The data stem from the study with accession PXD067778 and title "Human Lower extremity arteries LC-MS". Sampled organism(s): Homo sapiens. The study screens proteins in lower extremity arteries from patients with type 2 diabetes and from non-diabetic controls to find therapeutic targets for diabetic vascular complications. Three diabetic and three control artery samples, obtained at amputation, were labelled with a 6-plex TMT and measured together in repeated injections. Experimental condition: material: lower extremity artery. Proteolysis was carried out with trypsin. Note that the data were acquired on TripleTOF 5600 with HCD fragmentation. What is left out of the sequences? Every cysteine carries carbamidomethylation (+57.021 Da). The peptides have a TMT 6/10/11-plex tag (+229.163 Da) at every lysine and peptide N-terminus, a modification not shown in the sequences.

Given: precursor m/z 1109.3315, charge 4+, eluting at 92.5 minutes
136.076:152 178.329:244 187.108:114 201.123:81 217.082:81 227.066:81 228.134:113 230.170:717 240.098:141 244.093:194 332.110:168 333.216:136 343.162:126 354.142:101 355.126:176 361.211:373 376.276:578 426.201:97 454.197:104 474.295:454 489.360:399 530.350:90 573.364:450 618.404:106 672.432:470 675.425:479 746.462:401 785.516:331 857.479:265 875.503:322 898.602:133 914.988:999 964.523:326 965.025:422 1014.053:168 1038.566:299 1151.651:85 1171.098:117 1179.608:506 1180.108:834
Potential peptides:
1. MLVVLLQGTREEDDVVSEDLVQQDVQDLYEAGELK - very high, 99%
Backbone bonds with an ion: 19 of 34; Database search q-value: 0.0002; From protein: Annexin A6 (ANXA6, P08133); Position in protein: 157-191; Organism: Homo sapiens; Precursor neutral mass: 4433.297 Da
Ions assigned: {"136.076": "imm(Y)", "187.108": "internal VS", "217.082": "internal SE", "228.134": "internal VQ", "230.170": "cleaved tag", "244.093": "internal QD", "332.110": "internal SED", "333.216": "a1", "343.162": "internal QDV", "361.211": "b1", "376.276": "y1", "474.295": "b2", "489.360": "y2", "573.364": "b3", "618.404": "y3", "672.432": "b4", "675.425": "y4", "746.462": "y5", "785.516": "b5", "857.479": "b13²⁺", "875.503": "y6", "898.602": "b6", "914.988": "b14²⁺", "964.523": "b15²⁺", "965.025": "b15²⁺ isotope", "1014.053": "b16²⁺", "1038.566": "y7", "1151.651": "y8", "1171.098": "b19-NH3²⁺", "1179.608": "b19²⁺", "1180.108": "b19²⁺ isotope"}